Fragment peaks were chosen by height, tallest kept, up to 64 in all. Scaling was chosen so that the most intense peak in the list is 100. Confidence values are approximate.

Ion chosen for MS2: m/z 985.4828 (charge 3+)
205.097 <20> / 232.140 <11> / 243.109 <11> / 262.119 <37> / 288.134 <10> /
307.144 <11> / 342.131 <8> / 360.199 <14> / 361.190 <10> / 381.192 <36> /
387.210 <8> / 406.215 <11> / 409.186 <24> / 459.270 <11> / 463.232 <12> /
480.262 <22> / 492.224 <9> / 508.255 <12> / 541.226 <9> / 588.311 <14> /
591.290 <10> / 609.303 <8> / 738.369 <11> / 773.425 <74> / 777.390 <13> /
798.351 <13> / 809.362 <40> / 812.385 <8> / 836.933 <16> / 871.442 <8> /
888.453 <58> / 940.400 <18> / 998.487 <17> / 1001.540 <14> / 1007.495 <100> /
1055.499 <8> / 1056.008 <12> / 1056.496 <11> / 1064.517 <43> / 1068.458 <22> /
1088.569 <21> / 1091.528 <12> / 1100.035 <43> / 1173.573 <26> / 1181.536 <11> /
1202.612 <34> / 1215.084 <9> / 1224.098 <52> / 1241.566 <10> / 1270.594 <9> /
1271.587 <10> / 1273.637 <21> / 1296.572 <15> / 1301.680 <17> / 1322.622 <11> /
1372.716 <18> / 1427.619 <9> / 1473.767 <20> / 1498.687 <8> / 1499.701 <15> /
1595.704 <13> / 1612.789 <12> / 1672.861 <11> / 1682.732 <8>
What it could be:
1. GFGFVTFANPEDAQTAVNSLN[Deamidated]GKEVQGR - firm
Molecular formula: C129H196N36O44 | Theoretical neutral mass: 2953.4206 Da | Error: +2.0 ppm | Bonds covered: 21 of 27 | Protein: RRM domain-containing protein (NEMVEDRAFT_v1g246171, A7SMA7) | Position in protein: 62-89 | Order not fixed by the main ion series: G1-F2, P10-D12, A13-Q14, G22-K23, G27-R28
Peak labels: 205.10: b2; 232.14: y2; 262.12: b3; 342.13: PED internal; 360.20: y3; 381.19: a4; 409.19: b4; 459.27: y4; 480.26: a5; 508.26: b5; 541.23: PEDAQ internal; 588.31: y5; 591.29: b6-18; 609.30: b6; 773.43: y7; 836.93: y16^2; 888.45: y8; 998.49: y19-18^2; 1001.54: y9; 1007.50: y19^2; 1056.01: y20-17^2; 1064.52: y20^2; 1088.57: y10; 1091.53: y21-17^2; 1100.04: y21^2; 1173.57: y22^2; 1202.61: y11; 1215.08: y23-18^2; 1224.10: y23^2; 1273.64: y24^2; 1301.68: y12; 1372.72: y13; 1473.77: y14; 1672.86: y16

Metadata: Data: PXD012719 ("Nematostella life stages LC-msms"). The sample originates from Nematostella vectensis. Proteolysis: trypsin. The instrument in this experiment was Q Exactive; ions were fragmented by HCD.